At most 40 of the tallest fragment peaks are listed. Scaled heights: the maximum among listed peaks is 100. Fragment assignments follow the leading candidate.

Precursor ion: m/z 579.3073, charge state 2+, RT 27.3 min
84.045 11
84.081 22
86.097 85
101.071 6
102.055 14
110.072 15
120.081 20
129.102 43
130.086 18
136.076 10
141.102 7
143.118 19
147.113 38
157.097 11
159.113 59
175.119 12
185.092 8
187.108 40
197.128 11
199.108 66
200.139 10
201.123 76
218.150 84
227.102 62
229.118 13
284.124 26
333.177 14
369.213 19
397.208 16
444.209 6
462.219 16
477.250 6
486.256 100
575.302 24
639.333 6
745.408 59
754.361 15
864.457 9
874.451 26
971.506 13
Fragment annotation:
147.113,y1+
218.150,y2+
333.177,y3+
462.219,y4+
575.302,y5+
745.408,y7+
874.451,y8+
971.506,y9+
486.256,y9++
187.108,b2+
129.102,y1-H2O+
130.086,y1-NH3+
200.139,y2-H2O+
201.123,y2-NH3+
444.209,y4-H2O+
477.250,y9-H2O++
159.113,a2+
157.097,internal-SP-CO
185.092,internal-SP
199.108,internal-PE-CO
227.102,internal-PE
284.124,internal-PEG
397.208,internal-PEGI
639.333,internal-PEGIIE
84.045,immonium E-H2O
84.081,immonium K-NH3
86.097,immonium L/I
102.055,immonium E
Candidates:
1. VSPEGIIEDAK (very strong)
Modifications: none
Calculated monoisotopic mass: 1156.5976 Da
Intensity explained: 86%
Bond coverage: 8 of 10
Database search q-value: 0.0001
Organism: Aliivibrio salmonicida
Precursor neutral mass: 1156.600 Da
Residues the ladder does not order: V1-S2, G5-I6

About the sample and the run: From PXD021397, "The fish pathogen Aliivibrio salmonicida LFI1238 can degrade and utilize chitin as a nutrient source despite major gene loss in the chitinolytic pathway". The biological source of the sample is Aliivibrio salmonicida LFI1238. Digestion: trypsin. Spectra were recorded on Q Exactive using HCD fragmentation.